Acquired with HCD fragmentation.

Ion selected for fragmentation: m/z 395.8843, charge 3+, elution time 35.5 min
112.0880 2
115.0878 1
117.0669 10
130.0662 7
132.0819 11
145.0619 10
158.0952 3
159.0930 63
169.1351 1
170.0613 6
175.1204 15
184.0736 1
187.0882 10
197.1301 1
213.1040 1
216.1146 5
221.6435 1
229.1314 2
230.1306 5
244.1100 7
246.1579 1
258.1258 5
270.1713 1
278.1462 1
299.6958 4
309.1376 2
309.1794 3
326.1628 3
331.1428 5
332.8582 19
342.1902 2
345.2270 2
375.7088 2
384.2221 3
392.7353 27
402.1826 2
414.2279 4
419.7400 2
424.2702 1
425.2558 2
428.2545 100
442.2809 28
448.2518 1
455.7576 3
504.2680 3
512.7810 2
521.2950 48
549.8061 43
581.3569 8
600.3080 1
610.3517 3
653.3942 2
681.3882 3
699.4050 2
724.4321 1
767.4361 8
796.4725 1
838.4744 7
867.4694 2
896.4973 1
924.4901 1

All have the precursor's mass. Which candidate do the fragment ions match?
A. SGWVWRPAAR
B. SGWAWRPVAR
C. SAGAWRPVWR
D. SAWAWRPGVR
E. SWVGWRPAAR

It's B: SGWAWRPVAR. Matched b and y ions per candidate: 7 for A, 13 for B, 2 for C, 3 for D and 3 for E.

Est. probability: 99%
Assigned peaks:
112.0880	Imm-R-NH3
117.0669	a2
145.0619	b2
158.0952	y1-NH3
159.0930	Imm-W
169.1351	internal PV-CO
175.1204	y1
197.1301	internal PV
216.1146	internal GW-CO
221.6435	y4(2+)
229.1314	y2-NH3
230.1306	internal WA-CO
244.1100	internal GW
246.1579	y2
258.1258	internal WA
299.6958	y5(2+)
331.1428	b3
345.2270	y3
384.2221	y6-NH3(2+)
392.7353	y6(2+)
402.1826	b4
414.2279	internal AWR
419.7400	y7-NH3(2+)
424.2702	y4-H2O
425.2558	y4-NH3
428.2545	y7(2+)
442.2809	y4
512.7810	y8-NH3(2+)
521.2950	y8(2+)
549.8061	y9(2+)
581.3569	y5-NH3
600.3080	internal WAWR
767.4361	y6-NH3
838.4744	y7-NH3